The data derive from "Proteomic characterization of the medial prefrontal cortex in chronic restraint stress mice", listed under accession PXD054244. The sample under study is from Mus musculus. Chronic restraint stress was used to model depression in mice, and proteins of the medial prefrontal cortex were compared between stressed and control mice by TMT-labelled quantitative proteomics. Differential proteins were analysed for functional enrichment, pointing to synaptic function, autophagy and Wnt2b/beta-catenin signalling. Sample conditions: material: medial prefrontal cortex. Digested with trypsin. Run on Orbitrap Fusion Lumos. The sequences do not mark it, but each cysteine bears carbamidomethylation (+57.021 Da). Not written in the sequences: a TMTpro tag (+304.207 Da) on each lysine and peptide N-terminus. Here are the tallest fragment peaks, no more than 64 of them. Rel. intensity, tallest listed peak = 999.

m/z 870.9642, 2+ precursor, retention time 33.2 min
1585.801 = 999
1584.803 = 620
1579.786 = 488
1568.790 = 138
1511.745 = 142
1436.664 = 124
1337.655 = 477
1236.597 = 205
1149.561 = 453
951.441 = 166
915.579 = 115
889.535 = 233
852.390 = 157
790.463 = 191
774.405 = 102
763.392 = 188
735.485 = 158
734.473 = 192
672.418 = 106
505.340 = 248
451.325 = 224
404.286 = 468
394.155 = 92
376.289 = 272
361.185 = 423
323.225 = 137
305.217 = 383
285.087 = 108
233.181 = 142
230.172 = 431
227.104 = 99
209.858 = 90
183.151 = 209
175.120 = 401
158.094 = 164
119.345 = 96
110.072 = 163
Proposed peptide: VTSPTVFSQEGER
How sure: 0.99
Modified residues: only the fixed ones
Formula: C69[13C]7H122N18[15N]2O26
Calculated monoisotopic mass: 1739.9015 Da
Mass error: +7.1 ppm
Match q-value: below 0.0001
Protein: Histamine H1 receptor (Hrh1, P70174)
Location: 282-294
Organism: Mus musculus
Order taken from the database: P4-T5, F7-E10, G11-E12
Annotated peaks: 158.094: y1-NH3; 175.120: y1; 305.217: intact tag; 361.185: y3; 376.289: a1; 404.286: b1; 505.340: b2; 790.463: b5; 852.390: y7; 889.535: b6; 1149.561: y10; 1236.597: y11; 1337.655: y12